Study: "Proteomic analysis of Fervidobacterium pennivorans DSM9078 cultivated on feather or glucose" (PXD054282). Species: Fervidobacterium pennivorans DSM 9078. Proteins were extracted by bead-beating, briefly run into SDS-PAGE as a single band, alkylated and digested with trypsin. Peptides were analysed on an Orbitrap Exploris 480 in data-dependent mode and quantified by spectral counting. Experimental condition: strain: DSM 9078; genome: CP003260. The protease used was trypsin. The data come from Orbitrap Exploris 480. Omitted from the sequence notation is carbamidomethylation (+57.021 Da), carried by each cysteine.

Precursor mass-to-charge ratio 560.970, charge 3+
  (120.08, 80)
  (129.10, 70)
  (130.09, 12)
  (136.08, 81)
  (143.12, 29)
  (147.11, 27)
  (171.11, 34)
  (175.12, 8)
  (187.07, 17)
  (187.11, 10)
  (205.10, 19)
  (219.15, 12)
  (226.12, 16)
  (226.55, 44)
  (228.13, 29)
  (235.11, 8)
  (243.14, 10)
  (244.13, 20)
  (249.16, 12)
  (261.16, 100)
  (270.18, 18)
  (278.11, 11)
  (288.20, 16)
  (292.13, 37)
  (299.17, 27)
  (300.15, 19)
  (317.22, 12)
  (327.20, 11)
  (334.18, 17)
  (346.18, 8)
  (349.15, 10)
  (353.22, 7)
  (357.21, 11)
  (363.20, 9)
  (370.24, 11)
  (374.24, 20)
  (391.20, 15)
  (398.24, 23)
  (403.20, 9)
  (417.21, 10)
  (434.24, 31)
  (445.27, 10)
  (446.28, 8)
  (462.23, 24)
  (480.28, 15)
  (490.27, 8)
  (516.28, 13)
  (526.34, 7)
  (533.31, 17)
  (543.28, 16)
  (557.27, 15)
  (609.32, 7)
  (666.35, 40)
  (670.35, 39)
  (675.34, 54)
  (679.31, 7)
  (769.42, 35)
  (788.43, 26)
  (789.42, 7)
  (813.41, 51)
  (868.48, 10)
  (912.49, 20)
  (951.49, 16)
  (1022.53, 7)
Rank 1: GDAKGGALVVFGEYGLK - 0.99
Backbone bonds with an ion: 9 of 16; Protein: Large ribosomal subunit protein uL16 (rplP, H9UD90); Position in protein: 19-35; Neutral mass: 1679.888 Da; Order not fixed by the main ion series: G1-A7, G15-L16
Identified fragments:
m/z 136.08: Y immonium
m/z 120.08: F immonium
m/z 129.10: y_1-H2O
m/z 813.41: y_7
m/z 666.35: y_6
m/z 670.35: b_8
m/z 769.42: b_9
m/z 147.11: y_1
m/z 299.17: int(GGAL)
m/z 912.49: y_8
m/z 480.28: y_4
m/z 557.27: b_7
m/z 317.22: y_3
m/z 130.09: y_1-NH3
m/z 868.48: b_10
m/z 243.14: int(KGG)
m/z 235.11: b_6-NH3(2+)
m/z 609.32: y_5